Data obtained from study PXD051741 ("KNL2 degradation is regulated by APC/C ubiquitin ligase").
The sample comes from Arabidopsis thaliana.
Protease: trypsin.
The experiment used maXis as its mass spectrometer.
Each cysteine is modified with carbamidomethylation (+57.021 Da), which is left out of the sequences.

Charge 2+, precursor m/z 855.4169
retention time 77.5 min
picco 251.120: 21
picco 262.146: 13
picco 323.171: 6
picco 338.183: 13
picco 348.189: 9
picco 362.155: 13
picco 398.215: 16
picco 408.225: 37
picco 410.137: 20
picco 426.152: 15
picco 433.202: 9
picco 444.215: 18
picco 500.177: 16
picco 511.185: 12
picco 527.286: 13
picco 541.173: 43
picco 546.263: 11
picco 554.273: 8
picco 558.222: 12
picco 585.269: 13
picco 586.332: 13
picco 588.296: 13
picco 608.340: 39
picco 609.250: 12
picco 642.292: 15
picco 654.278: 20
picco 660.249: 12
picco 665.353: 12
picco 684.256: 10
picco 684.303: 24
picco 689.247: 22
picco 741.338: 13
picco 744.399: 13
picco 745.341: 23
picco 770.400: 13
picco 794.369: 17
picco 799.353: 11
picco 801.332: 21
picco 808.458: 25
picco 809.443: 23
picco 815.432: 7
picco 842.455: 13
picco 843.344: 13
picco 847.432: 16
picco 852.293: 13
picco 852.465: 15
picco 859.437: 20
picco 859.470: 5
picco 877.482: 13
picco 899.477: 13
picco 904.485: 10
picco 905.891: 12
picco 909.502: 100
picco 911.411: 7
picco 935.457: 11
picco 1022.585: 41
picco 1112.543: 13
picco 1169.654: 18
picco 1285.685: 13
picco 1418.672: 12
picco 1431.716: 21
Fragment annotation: 408.225 y4+, 608.340 y6+, 808.458 y8+, 909.502 y9+, 1022.585 y10+, 1169.654 y11+, 1431.716 y13+, 426.152 b3+, 541.173 b4+, 801.332 b6+, 362.155 b3-CH4SO+, 251.120 a2+, 348.189 int. SIF, 410.137 int. FM[+15.9949]D
Match: MFM[+15.9949]DFLTSLSIFGGK
ID confidence: very likely
Other candidates: M[+15.9949]FMDFLTSLSIFGGK (long shot)
The peaks do not settle the modification site.
Molecular formula: C79H120N16O22S2
Mass error: -0.7 ppm
Intensity explained: 40%
Bonds covered: 8 of 14
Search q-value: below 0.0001
Precursor neutral mass: 1708.819 Da
Order taken from the database: M1-F2, S8-L9, S10-I11, F12-K15